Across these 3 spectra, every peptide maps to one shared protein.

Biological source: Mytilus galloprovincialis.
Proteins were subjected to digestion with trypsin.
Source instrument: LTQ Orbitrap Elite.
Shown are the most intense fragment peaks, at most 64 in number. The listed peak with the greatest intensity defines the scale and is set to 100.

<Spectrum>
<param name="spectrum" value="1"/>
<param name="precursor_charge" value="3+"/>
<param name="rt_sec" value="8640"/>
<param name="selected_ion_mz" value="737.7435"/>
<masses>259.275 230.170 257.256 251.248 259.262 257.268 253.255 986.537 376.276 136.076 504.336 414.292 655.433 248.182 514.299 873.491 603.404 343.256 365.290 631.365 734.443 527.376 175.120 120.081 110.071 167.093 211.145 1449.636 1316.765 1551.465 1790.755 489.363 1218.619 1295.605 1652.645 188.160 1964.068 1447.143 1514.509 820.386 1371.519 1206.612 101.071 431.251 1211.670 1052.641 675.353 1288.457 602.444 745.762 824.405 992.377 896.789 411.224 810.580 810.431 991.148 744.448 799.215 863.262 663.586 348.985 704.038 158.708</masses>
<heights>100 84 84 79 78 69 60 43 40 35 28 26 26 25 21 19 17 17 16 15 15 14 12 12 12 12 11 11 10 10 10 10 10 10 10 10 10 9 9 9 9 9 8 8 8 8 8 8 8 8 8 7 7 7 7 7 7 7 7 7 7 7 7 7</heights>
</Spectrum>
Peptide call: (tmt)-LALQSEDYSLQMVQK(tmt) [very strong]
Labelled peaks: immonium Q = 101.071; immonium Y = 136.076; intact tag = 230.170; b1 = 343.256; y1 = 376.276; b2 = 414.292; y2 = 504.336; b3 = 527.376; y3 = 603.404; b4 = 655.433; y4 = 734.443; b7 = 986.537; b9-18 = 1218.619

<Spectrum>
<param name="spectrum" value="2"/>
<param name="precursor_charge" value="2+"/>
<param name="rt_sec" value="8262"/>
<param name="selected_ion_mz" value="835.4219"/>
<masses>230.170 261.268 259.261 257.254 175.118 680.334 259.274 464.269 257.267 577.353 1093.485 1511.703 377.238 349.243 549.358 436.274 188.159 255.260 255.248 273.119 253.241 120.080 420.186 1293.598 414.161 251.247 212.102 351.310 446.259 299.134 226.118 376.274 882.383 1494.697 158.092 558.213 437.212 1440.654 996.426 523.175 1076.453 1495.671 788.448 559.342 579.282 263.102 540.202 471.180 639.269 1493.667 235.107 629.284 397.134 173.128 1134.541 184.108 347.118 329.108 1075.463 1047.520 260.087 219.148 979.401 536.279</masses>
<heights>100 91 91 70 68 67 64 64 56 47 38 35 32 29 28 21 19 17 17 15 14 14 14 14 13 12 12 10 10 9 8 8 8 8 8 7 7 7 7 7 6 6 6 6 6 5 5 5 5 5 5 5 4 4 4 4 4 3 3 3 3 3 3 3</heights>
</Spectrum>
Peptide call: (tmt)-FSLPNSDGSVFDR [very strong]
Labelled peaks: immonium F = 120.080; y1-17 = 158.092; y1 = 175.118; internal-PN-28 = 184.108; internal-PN = 212.102; intact tag = 230.170; internal-FD-28 = 235.107; internal-SDG = 260.087; internal-FD = 263.102; y2-17 = 273.119; internal-PNS = 299.134; internal-SDGS = 347.118; a1 = 349.243; b1 = 377.238; internal-PNSD = 414.161; y3-17 = 420.186; a2 = 436.274; y3 = 437.212; b2-18 = 446.259; b2 = 464.269; internal-PNSDG = 471.180; y4 = 536.279; a3 = 549.358; internal-PNSDGS = 558.213; b3-18 = 559.342; b3 = 577.353; y6 = 680.334; b5 = 788.448; y8 = 882.383; y9-17 = 979.401; y9 = 996.426; b8 = 1047.520; y10-18 = 1075.463; y10-17 = 1076.453; y10 = 1093.485; b9 = 1134.541; y12 = 1293.598

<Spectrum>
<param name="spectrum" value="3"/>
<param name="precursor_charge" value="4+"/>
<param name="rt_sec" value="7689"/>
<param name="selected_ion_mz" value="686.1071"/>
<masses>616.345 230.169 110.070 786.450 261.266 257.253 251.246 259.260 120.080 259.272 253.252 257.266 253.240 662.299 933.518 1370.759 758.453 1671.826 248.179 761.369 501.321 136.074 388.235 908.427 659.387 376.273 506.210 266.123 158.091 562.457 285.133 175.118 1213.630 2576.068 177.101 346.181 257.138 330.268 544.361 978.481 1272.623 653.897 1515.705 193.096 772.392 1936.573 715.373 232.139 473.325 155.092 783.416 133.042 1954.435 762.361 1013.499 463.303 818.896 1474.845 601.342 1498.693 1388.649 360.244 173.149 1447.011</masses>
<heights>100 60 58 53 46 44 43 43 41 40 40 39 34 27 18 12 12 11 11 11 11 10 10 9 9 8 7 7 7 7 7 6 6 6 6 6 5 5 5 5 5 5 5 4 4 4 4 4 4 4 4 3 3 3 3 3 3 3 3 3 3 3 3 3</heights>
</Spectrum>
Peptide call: (tmt)-GTIDAVFHQDK(tmt)YFVGVC(cam)GGGR [very strong]
Labelled peaks: immonium H = 110.070; immonium F = 120.080; immonium C(cam) = 133.042; immonium Y = 136.074; y1-17 = 158.091; y1 = 175.118; intact tag = 230.169; y2 = 232.139; internal-FH-28 = 257.138; internal-HQ = 266.123; internal-FH = 285.133; y4 = 346.181; a2 = 360.244; b2 = 388.235; a3 = 473.325; b3 = 501.321; y5 = 506.210; internal-QDK(tmt) = 601.342; b4 = 616.345; y7 = 662.299; a6 = 758.453; y8 = 761.369; y12^2+ = 772.392; internal-DK(tmt)YF = 783.416; b6 = 786.450; y9 = 908.427; b7 = 933.518; y15^2+ = 978.481; y13 = 1671.826

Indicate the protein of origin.
EMC1 first beta-propeller domain-containing protein (MGAL_10B046302, A0A8B6EYZ0).

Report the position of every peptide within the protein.
GTIDAVFHQDKYFVGVCGGGR (86-106), FSLPNSDGSVFDR (164-176), LALQSEDYSLQMVQK (383-397).

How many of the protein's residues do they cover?
Covered: 49 of 728 residues = 7%.